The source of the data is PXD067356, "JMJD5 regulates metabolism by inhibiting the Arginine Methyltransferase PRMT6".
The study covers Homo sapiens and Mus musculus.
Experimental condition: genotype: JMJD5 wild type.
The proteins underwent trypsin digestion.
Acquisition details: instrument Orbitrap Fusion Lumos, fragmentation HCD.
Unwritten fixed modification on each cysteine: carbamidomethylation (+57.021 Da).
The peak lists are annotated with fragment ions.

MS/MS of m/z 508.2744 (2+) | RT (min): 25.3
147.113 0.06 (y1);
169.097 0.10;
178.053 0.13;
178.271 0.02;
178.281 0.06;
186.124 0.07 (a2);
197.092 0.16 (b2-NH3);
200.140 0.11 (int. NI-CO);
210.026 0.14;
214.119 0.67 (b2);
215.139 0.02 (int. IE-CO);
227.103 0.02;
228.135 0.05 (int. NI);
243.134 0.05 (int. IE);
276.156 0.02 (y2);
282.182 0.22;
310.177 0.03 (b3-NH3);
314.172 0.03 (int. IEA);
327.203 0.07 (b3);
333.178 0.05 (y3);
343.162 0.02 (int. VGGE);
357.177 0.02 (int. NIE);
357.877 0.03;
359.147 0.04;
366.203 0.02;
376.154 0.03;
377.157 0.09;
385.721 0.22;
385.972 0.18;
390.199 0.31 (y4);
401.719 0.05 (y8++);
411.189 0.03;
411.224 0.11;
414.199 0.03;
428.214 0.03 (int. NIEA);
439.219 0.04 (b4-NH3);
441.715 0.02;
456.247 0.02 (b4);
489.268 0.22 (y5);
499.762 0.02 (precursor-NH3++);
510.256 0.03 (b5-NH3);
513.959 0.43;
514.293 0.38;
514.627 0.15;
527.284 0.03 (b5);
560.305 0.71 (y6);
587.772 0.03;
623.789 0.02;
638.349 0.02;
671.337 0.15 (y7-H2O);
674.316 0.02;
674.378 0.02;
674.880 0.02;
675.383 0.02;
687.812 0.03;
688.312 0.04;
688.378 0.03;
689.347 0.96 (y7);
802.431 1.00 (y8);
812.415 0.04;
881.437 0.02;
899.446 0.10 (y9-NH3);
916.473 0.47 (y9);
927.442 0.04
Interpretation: VNIEAVGGEK, probability 99%
Mods: none | Calculated monoisotopic mass: 1014.5346 Da | Precursor error: -0.3 ppm | Intensity explained: 66% | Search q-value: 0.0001 | From protein: Terminal uridylyltransferase 4 (TUT4, Q5TAX3) | Protein positions: 194-203 | Taxon: Homo sapiens | Observed mass: 1014.534 Da | Order not shown by the fragments: none